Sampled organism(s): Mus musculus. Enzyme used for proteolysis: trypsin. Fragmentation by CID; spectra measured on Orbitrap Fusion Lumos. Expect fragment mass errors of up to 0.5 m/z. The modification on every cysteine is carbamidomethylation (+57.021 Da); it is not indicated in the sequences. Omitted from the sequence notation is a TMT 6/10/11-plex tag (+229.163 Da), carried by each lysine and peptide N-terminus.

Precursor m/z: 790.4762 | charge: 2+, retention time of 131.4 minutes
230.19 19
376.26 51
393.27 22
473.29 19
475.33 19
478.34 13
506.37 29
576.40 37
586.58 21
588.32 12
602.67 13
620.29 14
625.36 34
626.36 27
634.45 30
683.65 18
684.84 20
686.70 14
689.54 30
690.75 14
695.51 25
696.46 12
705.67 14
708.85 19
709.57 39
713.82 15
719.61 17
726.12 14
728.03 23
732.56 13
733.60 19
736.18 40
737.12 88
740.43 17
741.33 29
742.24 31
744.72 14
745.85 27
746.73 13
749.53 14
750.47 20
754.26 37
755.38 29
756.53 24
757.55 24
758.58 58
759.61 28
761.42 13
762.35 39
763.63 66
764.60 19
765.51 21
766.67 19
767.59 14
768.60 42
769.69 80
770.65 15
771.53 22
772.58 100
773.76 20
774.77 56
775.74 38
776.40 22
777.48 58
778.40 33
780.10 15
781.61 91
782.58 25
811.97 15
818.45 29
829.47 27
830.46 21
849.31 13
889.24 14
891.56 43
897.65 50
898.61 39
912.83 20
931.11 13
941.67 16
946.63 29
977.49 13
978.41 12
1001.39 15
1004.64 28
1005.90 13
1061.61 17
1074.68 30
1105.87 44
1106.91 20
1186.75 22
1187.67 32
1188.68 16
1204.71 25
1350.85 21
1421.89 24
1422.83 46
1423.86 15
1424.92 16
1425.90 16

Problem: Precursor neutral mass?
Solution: Subtract 1.00728 from the m/z and multiply the result by 2: 1578.938 Da.

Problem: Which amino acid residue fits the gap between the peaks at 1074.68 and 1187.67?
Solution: gap=112.99; residue=leucine or isoleucine (L/I); residue mass=113.08

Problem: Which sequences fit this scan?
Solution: YLQQELTVK
Chance of being right: 99%

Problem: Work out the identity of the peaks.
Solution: 376.26 y1+; 393.27 b1+; 475.33 y2+; 478.34 a2+; 506.37 b2+; 576.40 y3+; 634.45 b3+; 689.54 y4+; 762.35 b4+; 781.61 p-H2O++; 818.45 y5+; 891.56 b5+; 946.63 y6+; 1004.64 b6+; 1074.68 y7+; 1186.75 b8-H2O+; 1187.67 y8+; 1188.68 y8+ isotope; 1204.71 b8+

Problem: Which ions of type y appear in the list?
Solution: y1, y2, y3, y4, y5, y6, y7 and y8.